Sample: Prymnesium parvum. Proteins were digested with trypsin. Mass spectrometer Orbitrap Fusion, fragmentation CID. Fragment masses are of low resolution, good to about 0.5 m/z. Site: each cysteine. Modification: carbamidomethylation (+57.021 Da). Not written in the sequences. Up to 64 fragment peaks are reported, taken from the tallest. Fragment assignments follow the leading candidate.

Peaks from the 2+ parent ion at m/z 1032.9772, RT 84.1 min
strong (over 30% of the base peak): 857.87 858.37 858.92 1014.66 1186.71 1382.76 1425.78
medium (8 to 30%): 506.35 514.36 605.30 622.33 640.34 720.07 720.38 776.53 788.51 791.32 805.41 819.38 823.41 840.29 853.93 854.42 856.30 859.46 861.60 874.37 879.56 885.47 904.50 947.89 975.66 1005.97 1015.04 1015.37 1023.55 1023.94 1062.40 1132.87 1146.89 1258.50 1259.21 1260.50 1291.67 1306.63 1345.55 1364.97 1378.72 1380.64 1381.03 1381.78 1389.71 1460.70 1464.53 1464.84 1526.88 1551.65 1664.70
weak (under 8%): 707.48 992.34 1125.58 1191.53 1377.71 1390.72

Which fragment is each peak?
ion	m/z
y4	506.35
y5	605.30
y6	720.38
y7	791.32
y8	904.50
y9	975.66
y11	1191.53
y12	1306.63
y13	1377.71
y14	1464.84
y15	1551.65
y15²⁺	776.53
y16	1664.70
b5	514.36
b9	874.37
b14	1345.55
b15	1460.70
prec-H2O²⁺	1023.94

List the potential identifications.
IEGTLSSADESALADVSDER (99%)